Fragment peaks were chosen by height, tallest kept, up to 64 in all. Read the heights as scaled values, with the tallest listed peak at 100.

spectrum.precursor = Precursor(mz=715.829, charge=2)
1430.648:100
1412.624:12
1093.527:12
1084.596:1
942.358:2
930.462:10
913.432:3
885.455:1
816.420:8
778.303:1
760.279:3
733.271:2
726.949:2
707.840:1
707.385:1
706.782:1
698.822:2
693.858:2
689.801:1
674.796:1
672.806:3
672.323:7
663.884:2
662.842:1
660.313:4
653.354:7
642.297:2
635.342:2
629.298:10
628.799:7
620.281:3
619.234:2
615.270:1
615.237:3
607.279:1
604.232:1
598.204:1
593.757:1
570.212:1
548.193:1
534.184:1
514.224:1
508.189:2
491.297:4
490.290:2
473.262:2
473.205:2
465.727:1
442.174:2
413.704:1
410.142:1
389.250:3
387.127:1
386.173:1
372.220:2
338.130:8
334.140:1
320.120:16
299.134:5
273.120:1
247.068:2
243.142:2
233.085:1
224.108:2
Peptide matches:
* SSYYNYYTNKK [99%]
Mods: none
Formula: C66H91N15O21
Calculated monoisotopic mass: 1429.6514 Da
Cleavages seen: 8 of 10
Observed mass: 1429.643 Da
Fragment ions: precursor at 1430.648, b3-H2O at 320.120, y8 at 1093.527, y7 at 930.462, y6 at 816.420, b3 at 338.130, y5 at 653.354, y10++ at 672.323, y9++ at 628.799, y9-NH3++ at 620.281, b5 at 615.237, y3 at 389.250, y7-NH3 at 913.432, b6-H2O at 760.279, y4-NH3 at 473.262, y5-H2O at 635.342, y4 at 490.290, y3-NH3 at 372.220, y7++ at 465.727, b6 at 778.303, b5-NH3 at 598.204

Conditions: Peptides were generated by digestion with trypsin.